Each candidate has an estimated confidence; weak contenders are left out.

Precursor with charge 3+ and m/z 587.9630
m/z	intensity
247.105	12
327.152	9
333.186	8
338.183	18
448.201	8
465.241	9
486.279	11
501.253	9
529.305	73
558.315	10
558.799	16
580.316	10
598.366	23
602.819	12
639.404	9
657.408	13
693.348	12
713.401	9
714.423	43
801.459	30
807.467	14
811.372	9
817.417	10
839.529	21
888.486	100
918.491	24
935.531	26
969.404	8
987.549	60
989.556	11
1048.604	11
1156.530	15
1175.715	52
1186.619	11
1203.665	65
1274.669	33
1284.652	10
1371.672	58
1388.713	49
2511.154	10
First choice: no reliable match

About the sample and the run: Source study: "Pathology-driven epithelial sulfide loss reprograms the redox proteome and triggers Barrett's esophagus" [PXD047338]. Sample from Homo sapiens. Conditions of this sample: material: esophageal biopsy. Peptides were generated by digestion with trypsin. The spectra were recorded on timsTOF Pro 2.